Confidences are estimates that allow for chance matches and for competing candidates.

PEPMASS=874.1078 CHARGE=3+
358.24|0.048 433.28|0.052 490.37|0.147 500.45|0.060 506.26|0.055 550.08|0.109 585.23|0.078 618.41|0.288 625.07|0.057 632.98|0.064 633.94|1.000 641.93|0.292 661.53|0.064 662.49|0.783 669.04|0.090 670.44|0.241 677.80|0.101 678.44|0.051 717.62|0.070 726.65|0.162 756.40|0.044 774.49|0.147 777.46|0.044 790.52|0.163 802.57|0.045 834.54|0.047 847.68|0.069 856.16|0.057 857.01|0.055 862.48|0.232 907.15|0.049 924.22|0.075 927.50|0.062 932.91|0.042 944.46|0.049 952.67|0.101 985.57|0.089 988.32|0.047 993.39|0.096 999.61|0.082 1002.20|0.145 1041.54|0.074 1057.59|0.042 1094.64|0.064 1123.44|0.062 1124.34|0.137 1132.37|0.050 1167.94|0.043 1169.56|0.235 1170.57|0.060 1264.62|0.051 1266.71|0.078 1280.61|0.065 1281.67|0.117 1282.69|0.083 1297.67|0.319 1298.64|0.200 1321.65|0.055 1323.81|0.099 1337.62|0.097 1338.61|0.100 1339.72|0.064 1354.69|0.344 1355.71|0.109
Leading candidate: (tmt)-GAP(ox)GP(ox)DGNNGAQGPP(ox)GPQGVQGGK(tmt) [0.65]
Precursor neutral mass: 2619.302 Da
Annotation:
y2 433.28
y3 490.37
y4 618.41
y6 774.49
y8 999.61
y11 1266.71
y11++ 633.94
y12 1323.81
y12++ 662.49
y15++ 790.52
y16++ 847.68
b2 358.24
b6 756.40
b8 927.50
b9 1041.54
b11 1169.56
b12 1297.67
b13 1354.69
b13++ 677.80
b19++ 952.67
b20++ 1002.20
b22++ 1094.64
b12-NH3 1280.61
b13-NH3 1337.62
b13-H2O++ 669.04
b16-H2O++ 802.57
y13++ or b14++ 726.65
b11 M+1 1170.57
b12 M+1 1298.64
b13-NH3 M+1 1338.61
b13 M+1 1355.71

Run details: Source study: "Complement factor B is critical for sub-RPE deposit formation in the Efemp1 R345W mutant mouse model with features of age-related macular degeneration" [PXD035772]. The biological material was derived from Mus musculus. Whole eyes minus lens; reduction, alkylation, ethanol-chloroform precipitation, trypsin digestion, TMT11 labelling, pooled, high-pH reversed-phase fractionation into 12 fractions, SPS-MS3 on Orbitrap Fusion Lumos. Enzymatic digestion was performed using trypsin. The spectra come from Orbitrap Fusion Lumos, and fragmentation was by CID. Fragment m/z values are accurate only to about 0.5.